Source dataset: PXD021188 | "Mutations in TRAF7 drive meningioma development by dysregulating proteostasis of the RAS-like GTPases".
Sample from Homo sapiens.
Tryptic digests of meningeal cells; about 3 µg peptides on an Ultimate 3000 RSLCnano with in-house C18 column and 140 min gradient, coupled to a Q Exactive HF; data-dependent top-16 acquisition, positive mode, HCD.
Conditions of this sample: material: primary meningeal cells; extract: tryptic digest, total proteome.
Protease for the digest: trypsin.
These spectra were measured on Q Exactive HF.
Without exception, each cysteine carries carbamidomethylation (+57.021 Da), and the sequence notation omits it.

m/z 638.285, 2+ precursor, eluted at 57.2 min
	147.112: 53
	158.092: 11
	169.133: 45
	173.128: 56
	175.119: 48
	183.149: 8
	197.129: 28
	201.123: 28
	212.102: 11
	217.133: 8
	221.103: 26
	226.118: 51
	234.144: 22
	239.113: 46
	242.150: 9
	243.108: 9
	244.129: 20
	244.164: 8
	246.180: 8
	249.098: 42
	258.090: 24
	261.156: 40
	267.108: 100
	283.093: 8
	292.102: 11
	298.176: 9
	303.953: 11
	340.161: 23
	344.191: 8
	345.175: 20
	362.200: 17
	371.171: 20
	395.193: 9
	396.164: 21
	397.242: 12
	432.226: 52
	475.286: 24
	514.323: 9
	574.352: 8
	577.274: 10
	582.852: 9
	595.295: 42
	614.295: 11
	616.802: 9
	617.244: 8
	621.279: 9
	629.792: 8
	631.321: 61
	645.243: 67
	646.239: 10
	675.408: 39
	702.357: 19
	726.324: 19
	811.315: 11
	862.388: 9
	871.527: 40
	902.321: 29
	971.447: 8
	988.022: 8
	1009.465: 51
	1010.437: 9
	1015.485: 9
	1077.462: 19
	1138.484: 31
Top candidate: HEFCAPCINK
Conf.: confident, 99%
Lower-ranked matches: none in contention
Modifications: only the fixed ones
Elemental formula: C54H82N16O16S2
Share of listed intensity explained: 39%
Species: Homo sapiens
Observed mass: 1274.555 Da
Order not fixed by the main ion series: H1-E2, P6-C7
Peak identities:
	147.112: 53 [y(1)]
	158.092: 11 [?]
	169.133: 45 [?]
	173.128: 56 [?]
	175.119: 48 [?]
	183.149: 8 [?]
	197.129: 28 [?]
	201.123: 28 [?]
	212.102: 11 [?]
	217.133: 8 [?]
	221.103: 26 [?]
	226.118: 51 [?]
	234.144: 22 [?]
	239.113: 46 [a(2)]
	242.150: 9 [?]
	243.108: 9 [?]
	244.129: 20 [y(2)-NH3]
	244.164: 8 [?]
	246.180: 8 [?]
	249.098: 42 [b(2)-H2O]
	258.090: 24 [?]
	261.156: 40 [y(2)]
	267.108: 100 [b(2)]
	283.093: 8 [?]
	292.102: 11 [?]
	298.176: 9 [?]
	303.953: 11 [?]
	340.161: 23 [?]
	344.191: 8 [?]
	345.175: 20 [?]
	362.200: 17 [?]
	371.171: 20 [internal-PCI]
	395.193: 9 [?]
	396.164: 21 [b(3)-H2O]
	397.242: 12 [?]
	432.226: 52 [?]
	475.286: 24 [?]
	514.323: 9 [?]
	574.352: 8 [?]
	577.274: 10 [?]
	582.852: 9 [?]
	595.295: 42 [?]
	614.295: 11 [y(5)-NH3]
	616.802: 9 [?]
	617.244: 8 [a(5)]
	621.279: 9 [?]
	629.792: 8 [?]
	631.321: 61 [y(5)]
	645.243: 67 [b(5)]
	646.239: 10 [?]
	675.408: 39 [?]
	702.357: 19 [y(6)]
	726.324: 19 [?]
	811.315: 11 [?]
	862.388: 9 [y(7)]
	871.527: 40 [?]
	902.321: 29 [b(7)]
	971.447: 8 [?]
	988.022: 8 [?]
	1009.465: 51 [y(8)]
	1010.437: 9 [?]
	1015.485: 9 [?]
	1077.462: 19 [?]
	1138.484: 31 [?]